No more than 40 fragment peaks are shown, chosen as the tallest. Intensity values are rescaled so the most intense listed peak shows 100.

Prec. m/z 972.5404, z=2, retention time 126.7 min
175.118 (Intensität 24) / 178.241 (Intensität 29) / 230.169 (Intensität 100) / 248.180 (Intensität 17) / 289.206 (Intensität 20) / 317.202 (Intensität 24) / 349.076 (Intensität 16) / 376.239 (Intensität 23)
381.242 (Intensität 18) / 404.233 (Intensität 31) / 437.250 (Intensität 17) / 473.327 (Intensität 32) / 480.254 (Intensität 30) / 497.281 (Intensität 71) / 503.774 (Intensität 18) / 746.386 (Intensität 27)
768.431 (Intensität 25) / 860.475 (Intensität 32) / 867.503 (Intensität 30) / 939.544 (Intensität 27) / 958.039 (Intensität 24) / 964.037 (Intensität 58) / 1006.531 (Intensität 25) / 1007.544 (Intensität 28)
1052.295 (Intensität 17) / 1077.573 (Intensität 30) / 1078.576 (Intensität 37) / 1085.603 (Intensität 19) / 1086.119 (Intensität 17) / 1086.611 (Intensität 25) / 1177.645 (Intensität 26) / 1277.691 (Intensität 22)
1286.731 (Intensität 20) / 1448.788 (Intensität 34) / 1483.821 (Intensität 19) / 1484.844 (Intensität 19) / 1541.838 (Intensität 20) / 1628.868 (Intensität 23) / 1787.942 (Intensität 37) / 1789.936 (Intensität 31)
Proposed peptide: [+229.1629]-SSGPTSLFAVTVAPPGAR
Reliability: secure, 99%
Calculated monoisotopic mass: 1943.0679 Da | Explained intensity: 51% | Bonds covered: 11 of 17 | Source protein: Uncharacterized protein (HNRNPU, A0ABI7WM29) | Position in protein: 187-204 | Organism: Felis catus
Fragment ions: 230.17 -> cleaved tag | 497.28 -> y5 | 1078.58 -> b9 isotope | 404.23 -> b2 | 1077.57 -> b9 | 867.50 -> y9 | 480.25 -> y5-NH3 | 746.39 -> b6 | 1006.53 -> b8 | 768.43 -> y8 | 1086.61 -> y11 isotope | 317.20 -> b1 | 175.12 -> y1 | 376.24 -> a2 | 1277.69 -> b11 | 289.21 -> a1 | 1483.82 -> y15 | 1085.60 -> y11

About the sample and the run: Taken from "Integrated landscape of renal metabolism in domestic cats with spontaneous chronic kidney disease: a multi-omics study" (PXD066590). This one is from Felis catus. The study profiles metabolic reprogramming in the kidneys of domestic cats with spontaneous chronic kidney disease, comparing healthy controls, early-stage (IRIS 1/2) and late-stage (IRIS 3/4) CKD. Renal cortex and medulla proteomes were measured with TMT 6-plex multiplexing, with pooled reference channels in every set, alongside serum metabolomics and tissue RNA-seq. Conditions of this sample: material: kidney cortex. Digestion: trypsin. Spectra from Orbitrap Fusion Lumos.